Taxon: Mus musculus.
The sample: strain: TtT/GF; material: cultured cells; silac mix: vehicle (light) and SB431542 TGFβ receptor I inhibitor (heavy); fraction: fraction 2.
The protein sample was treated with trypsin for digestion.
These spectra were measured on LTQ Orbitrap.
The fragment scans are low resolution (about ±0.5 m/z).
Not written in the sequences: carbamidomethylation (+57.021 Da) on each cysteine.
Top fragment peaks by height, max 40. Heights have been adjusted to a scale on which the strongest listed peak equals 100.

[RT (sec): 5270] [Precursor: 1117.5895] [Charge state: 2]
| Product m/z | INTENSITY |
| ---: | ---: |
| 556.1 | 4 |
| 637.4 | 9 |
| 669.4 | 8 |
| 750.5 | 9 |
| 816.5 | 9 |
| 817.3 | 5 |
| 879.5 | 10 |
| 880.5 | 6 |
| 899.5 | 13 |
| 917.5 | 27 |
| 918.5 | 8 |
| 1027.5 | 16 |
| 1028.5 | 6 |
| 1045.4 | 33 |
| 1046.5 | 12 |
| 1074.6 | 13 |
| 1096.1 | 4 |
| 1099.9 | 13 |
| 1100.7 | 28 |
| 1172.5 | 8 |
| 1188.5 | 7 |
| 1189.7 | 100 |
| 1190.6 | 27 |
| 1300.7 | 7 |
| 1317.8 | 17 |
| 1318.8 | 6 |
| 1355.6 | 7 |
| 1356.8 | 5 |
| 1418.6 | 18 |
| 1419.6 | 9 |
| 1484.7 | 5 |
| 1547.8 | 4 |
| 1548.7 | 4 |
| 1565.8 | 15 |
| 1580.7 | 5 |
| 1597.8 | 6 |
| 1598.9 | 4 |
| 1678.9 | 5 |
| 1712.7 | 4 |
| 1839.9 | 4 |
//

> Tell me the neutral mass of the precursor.
That works out to 2233.164 Da: (m/z − 1.00728) × 2.

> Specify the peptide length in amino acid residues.
Number of residues: 19.

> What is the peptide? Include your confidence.
DIVEVLFTQPNVELNQQNK(+6)
Reliability: 99%

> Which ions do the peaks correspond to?
637.4 -> y5, 669.4 -> b6, 750.5 -> y6, 816.5 -> b7, 817.3 -> b7 iso1, 879.5 -> y7, 880.5 -> y7 iso1, 899.5 -> b8-H2O, 917.5 -> b8, 918.5 -> b8 iso1, 1027.5 -> b9-H2O, 1045.4 -> b9, 1046.5 -> b9 iso1, 1074.6 -> y9-H2O, 1172.5 -> y10-NH3, 1189.7 -> y10, 1190.6 -> y10 iso1, 1300.7 -> y11-NH3, 1317.8 -> y11, 1318.8 -> y11 iso1, 1418.6 -> y12, 1419.6 -> y12 iso1, 1484.7 -> b13, 1547.8 -> y13-H2O, 1548.7 -> y13-NH3, 1565.8 -> y13, 1597.8 -> b14, 1598.9 -> b14 iso1, 1678.9 -> y14, 1839.9 -> b16

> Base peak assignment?
m/z: 1189.7 | Ion: y10 | Description: the last 10 residues (PNVELNQQNK), charge 1+